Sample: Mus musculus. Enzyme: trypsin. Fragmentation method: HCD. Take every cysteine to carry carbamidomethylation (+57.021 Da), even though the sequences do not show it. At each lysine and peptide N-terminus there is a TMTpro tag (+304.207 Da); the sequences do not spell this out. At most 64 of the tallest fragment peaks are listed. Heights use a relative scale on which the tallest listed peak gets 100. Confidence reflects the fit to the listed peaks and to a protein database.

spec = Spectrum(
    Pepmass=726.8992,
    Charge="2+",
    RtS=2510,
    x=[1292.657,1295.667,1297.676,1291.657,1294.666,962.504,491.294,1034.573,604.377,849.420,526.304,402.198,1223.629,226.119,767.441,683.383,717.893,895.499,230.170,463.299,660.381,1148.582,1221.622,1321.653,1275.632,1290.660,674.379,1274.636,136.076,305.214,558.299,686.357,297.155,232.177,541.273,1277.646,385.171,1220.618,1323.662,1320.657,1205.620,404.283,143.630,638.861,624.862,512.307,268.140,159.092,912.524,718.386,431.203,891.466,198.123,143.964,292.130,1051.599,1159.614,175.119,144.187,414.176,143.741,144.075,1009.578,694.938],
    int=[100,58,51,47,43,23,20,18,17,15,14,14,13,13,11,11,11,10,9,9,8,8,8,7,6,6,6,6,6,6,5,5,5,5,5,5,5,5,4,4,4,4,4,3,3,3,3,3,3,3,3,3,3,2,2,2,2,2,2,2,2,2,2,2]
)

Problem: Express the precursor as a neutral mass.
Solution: The calculation (m/z − 1.00728) × 2 returns 1451.784 Da.

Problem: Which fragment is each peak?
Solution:
immonium Y	136.076
immonium W	159.092
int. PQA	297.155
tag ion	305.214
y(4)-NH3	385.171
y(4)	402.198
a(1)	463.299
b(1)	491.294
b(5)^2	526.304
y(5)-NH3	541.273
y(5)	558.299
b(2)	604.377
b(7)^2	638.861
b(8)^2	674.379
y(6)	686.357
prec-H2O^2	717.893
prec-NH3^2	718.386
b(3)	767.441
y(7)	849.420
b(4)	895.499
y(8)	962.504
b(5)-NH3	1034.573
b(5)	1051.599

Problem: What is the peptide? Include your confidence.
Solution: WLYQRPQAS (confidence 99%)